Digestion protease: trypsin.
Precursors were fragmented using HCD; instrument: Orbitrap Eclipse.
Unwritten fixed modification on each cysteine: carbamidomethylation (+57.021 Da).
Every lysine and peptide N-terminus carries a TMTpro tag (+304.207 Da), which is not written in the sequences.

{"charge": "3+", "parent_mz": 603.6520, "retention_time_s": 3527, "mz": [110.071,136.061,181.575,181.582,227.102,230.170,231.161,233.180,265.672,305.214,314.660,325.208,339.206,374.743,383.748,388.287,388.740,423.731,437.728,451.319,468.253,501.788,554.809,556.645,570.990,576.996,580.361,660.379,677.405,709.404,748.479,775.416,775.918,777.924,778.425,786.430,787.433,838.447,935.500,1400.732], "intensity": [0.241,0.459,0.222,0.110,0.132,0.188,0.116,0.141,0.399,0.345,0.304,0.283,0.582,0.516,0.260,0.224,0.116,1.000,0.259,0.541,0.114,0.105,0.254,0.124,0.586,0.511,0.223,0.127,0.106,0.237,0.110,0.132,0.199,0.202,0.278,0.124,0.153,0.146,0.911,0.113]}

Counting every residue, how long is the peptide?
Its length is 9 residues.

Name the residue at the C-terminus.
K (lysine).

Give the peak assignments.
[(451.319, "y1 +K"), (580.361, "y2 +E"), (709.404, "y3 +E"), (838.447, "y4 +E"), (935.500, "y5 +P"), (468.253, "y5^2"), (231.161, "b1^2 +R"), (314.660, "b2^2 +S[Phospho]"), (437.728, "b4^2 +FV"), (265.672, "b2-H3PO4^2"), (677.405, "b3-H3PO4"), (339.206, "b3-H3PO4^2"), (388.740, "b4-H3PO4^2"), (501.788, "b6-H3PO4^2"), (570.990, "parent-H3PO4^3"), (227.102, "internal PE"), (305.214, "whole tag")]

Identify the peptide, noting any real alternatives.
{"RS[Phospho]FVPEEEK": 0.99}

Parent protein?
PHD finger protein 14 (Phf14, Q9D4H9), residues 827 to 835.

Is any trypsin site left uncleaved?
Total missed: 1 (after R1).